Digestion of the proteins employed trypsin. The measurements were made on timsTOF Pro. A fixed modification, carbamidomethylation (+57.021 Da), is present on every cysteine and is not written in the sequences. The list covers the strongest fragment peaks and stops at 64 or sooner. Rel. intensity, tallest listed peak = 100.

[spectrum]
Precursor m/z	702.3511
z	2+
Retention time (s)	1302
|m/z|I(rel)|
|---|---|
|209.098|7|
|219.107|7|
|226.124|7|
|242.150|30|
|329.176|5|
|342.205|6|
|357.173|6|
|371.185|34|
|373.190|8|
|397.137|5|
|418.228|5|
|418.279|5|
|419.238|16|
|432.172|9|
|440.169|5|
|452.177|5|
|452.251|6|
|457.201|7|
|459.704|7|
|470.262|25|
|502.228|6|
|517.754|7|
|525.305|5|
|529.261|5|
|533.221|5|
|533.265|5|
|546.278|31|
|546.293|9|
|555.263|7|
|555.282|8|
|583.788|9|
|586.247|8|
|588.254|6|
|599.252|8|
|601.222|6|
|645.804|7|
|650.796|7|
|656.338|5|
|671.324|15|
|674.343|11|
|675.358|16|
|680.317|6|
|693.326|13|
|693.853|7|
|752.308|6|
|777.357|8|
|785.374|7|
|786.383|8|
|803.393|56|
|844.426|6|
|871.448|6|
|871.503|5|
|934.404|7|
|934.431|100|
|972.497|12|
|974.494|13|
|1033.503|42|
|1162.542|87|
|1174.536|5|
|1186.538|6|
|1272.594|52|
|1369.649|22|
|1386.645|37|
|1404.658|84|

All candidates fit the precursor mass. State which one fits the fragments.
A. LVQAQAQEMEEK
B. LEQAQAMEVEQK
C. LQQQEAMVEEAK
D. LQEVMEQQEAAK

It's D: LQEVMEQQEAAK.

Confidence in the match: strong
Peaks accounted for: 242.150: b2+, 371.185: b3+, 418.228: y4+, 452.251: b4-H2O+, 457.201: internal-QQEA, 470.262: b4+, 529.261: y5-NH3+, 546.293: y5+, 645.804: y11++, 656.338: y6-H2O+, 674.343: y6+, 785.374: y7-H2O+, 803.393: y7+, 934.431: y8+, 1033.503: y9+, 1162.542: y10+, 1186.538: b10+, 1272.594: y11-H2O+